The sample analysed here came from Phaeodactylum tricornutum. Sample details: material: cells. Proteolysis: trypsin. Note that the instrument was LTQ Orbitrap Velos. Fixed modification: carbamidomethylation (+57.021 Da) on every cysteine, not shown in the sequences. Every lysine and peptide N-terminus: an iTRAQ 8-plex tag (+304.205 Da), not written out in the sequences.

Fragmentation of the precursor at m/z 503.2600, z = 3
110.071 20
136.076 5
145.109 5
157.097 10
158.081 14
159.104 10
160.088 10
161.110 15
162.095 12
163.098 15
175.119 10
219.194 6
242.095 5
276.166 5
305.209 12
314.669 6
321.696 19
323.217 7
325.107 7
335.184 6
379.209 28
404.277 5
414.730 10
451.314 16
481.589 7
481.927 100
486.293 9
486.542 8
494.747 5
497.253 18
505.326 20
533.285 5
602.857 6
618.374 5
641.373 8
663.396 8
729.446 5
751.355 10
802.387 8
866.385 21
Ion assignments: {"y1+ +R": 175.119, "y4+ +CVV": 533.285, "y6+ +AM[+15.9949]": 751.355, "y7+ +D": 866.385, "b2+ +SL": 505.326, "b3++ +H": 321.696, "b4++ +D": 379.209, "b5++ +A": 414.730, "y7-CH4SO+": 802.387, "parent-CH4SO+++": 481.927, "parent-H2O+++": 497.253, "imm H": 110.071, "tag ion": 305.209}
Proposed peptide: SLHDAM[+15.9949]CVVR
How sure: 99%
PTMs: oxidation on M6 | Elemental formula: C55[13C]7H106N19[15N]O19S2 | Monoisotopic mass: 1506.7590 Da | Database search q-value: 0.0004 | From protein: T-complex protein 1 subunit epsilon (PHATRDRAFT_21430, B7G2T8) | Organism: Phaeodactylum tricornutum | Residues whose order the peaks leave open: S1-L2, C7-V9